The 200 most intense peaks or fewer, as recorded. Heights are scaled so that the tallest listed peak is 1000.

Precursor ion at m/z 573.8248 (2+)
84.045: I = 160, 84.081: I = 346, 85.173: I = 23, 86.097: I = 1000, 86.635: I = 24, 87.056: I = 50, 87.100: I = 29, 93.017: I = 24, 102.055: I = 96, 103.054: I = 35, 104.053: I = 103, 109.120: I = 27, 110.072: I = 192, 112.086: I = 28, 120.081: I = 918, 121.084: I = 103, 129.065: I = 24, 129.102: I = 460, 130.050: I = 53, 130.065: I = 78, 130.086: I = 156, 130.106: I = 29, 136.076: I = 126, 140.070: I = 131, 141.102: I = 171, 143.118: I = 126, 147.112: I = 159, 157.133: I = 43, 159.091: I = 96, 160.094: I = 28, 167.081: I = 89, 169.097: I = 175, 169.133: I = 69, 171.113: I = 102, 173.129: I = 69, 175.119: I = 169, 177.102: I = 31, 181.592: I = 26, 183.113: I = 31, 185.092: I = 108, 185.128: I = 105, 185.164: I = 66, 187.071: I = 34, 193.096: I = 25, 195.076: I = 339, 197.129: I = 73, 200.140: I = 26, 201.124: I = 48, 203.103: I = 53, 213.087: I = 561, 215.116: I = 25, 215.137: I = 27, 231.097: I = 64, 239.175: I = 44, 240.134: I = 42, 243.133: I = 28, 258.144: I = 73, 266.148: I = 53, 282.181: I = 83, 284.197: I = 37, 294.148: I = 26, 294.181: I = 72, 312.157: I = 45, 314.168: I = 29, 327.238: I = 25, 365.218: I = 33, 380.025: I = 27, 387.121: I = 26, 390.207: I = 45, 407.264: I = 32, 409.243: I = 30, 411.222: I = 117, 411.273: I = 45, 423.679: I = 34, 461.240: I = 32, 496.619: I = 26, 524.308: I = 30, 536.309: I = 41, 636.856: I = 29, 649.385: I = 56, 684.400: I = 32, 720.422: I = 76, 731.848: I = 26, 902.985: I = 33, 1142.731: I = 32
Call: ETVPAIEIFK [confident]
Elemental formula: C54H87N11O16; Theoretical neutral mass: 1145.6332 Da; Explained intensity: 65%; Organism: Priestia megaterium; Precursor neutral mass: 1145.635 Da; Stretches of unproven order: E1-T2
Peak annotations:
ion	m/z
Imm-E-H2O	84.045
Imm-K-NH3	84.081
Imm-L/I	86.097
Imm-L/I 13C	87.100
a1	102.055
Imm-F	120.081
Imm-F 13C	121.084
y1-H2O	129.102
y1-NH3	130.086
int(PA-CO)	141.102
y1	147.112
int(AI-CO)	157.133
int(PA)	169.097
int(VP-CO)	169.133
int(TV-CO)	173.129
int(TV-H2O)	183.113
int(AI)	185.128
int(VP)	197.129
int(TV)	201.124
a2	203.103
b2-H2O	213.087
int(IE-CO)	215.137
b2	231.097
int(IE)	243.133
int(PAI)	282.181
y2	294.181
b3-H2O	312.157
int(AIE)	314.168
y3	407.264
y7 2+	409.243
int(PAIE)	411.222
int(PAIEI)	524.308
y4	536.309
y5	649.385
y6	720.422

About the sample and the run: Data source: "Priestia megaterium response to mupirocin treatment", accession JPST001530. Source organism: Priestia megaterium NBRC 15308 = ATCC 14581. The sample: strain: NBRC 15308 (ATCC 14581). The protease here was trypsin. Measured on Q Exactive.